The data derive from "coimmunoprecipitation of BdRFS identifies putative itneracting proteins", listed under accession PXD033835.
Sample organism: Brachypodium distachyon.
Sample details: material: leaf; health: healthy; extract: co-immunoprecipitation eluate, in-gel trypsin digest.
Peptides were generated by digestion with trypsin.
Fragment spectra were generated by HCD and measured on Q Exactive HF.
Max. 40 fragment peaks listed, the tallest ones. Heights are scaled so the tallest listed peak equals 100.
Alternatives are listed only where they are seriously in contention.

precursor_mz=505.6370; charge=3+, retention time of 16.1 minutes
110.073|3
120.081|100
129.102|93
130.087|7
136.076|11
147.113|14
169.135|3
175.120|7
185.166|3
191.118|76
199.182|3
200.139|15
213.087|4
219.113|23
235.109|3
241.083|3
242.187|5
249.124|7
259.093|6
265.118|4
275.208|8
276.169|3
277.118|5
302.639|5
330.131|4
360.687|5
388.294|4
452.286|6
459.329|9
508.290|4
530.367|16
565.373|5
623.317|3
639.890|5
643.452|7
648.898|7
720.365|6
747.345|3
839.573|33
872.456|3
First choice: AFEEAKPVIAALKK (99%)
PTMs: none; Elemental formula: C71H119N17O19; Calculated mass: 1513.8868 Da; Backbone bonds with an ion: 8 of 13; Protein match: Dienelactone hydrolase domain-containing protein (LOC100844464, I1HJN3); Position in protein: 103-116; Protein's organism: Brachypodium distachyon; Measured neutral mass: 1513.889 Da; Residues the ladder does not order: A1-F2, E3-K6, P7-V8
Ions assigned: [(120.081, "immonium F"), (129.102, "y1-H2O"), (130.087, "y1-NH3"), (147.113, "y1"), (191.118, "a2"), (200.139, "internal AK"), (219.113, "b2"), (241.083, "internal EE-H2O"), (242.187, "internal LK"), (249.124, "internal FE-CO"), (259.093, "internal EE"), (275.208, "y2"), (277.118, "internal FE"), (330.131, "internal EEA"), (388.294, "y3"), (452.286, "internal PVIAA"), (459.329, "y4"), (530.367, "y5"), (565.373, "internal PVIAAL"), (639.890, "y12-H2O²⁺"), (643.452, "y6"), (648.898, "y12²⁺"), (839.573, "y8"), (872.456, "b8")]